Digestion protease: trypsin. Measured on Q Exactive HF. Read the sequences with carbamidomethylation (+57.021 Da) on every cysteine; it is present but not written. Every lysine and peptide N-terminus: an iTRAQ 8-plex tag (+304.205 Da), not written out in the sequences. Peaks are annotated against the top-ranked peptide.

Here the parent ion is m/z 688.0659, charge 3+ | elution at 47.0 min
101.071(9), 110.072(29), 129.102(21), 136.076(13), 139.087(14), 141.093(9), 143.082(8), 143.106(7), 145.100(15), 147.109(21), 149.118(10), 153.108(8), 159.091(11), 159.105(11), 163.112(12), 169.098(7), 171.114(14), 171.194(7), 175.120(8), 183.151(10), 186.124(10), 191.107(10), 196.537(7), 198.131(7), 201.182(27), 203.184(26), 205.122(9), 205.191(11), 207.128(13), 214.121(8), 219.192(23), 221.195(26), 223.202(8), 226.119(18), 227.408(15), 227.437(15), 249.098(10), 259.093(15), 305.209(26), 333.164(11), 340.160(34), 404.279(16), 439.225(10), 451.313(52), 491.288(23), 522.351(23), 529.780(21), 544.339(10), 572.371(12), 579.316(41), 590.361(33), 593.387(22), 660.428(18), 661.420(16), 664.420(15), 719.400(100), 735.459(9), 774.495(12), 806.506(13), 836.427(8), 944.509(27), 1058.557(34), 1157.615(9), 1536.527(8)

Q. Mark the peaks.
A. immonium Q at 101.071, immonium W at 159.091, whole tag at 305.209, PQN internal at 340.160, PQNV internal at 439.225, y_1 at 451.313, b_1 at 491.288, y_2 at 522.351, b_2 at 590.361, y_3 at 593.387, y_4 at 664.420, b_3 at 719.400, y_5 at 735.459, y_6 at 806.506, b_5 at 944.509, b_6 at 1058.557, b_7 at 1157.615

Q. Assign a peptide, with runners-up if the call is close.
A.
1. WVEPQNVVAAAAAK (confident)

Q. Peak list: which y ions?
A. y1, y2, y3, y4, y5 and y6.